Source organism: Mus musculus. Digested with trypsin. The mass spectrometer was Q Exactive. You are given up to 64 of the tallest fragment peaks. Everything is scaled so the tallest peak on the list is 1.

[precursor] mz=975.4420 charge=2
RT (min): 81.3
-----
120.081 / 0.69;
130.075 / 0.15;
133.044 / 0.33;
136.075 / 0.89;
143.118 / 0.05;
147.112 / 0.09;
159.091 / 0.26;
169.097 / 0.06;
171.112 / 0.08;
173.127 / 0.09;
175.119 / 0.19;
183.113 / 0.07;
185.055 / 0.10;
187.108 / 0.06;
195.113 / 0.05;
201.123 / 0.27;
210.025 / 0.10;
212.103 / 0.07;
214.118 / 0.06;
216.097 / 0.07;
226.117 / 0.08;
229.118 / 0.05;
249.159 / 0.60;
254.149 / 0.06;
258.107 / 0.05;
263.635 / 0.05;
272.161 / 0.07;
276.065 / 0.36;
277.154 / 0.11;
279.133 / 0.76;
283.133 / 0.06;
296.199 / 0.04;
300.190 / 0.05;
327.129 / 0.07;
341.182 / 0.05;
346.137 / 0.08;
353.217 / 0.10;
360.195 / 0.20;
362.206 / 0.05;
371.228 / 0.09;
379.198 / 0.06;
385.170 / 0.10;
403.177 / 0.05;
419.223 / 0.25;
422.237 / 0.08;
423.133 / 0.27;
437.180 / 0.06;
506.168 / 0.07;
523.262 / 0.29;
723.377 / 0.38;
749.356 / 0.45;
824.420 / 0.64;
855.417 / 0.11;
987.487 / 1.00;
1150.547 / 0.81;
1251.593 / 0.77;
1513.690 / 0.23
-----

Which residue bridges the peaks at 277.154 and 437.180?
gap=160.026; residue=cysteine (C) with carbamidomethylation; residue mass=160.031

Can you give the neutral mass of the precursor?
1948.869 Da = 2 × (m/z − 1.00728).

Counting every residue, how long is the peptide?
Number of residues: 15.

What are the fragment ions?
mz,ion
987.49,y8
136.08,imm(Y)
1150.55,y9
1251.59,y10
120.08,imm(F)
824.42,y7
249.16,a2
723.38,y6
276.07,C[+57.0215]D internal
133.04,imm(C(cam))
523.26,y4
201.12,SL internal
423.13,C[+57.0215]DF internal
1513.69,y12
360.20,y3
175.12,y1
277.15,b2
173.13,SL-CO internal
183.11,SL-H2O internal
437.18,b3

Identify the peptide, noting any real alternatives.
YLC[+57.0215]DFTYYTSLYQGR (0.99)

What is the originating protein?
Pyroglutamyl-peptidase 1 (Pgpep1, Q9ESW8), residues 147 to 161.

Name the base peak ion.
That peak, m/z 987.487, is y8: the last 8 residues (YTSLYQGR), charge 1+.

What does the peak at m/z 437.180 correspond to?
m/z 437.180 is due to b3, that is, the first 3 residues (YLC), charge 1+.

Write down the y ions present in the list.
y1, y3, y4, y6, y7, y8, y9, y10 and y12.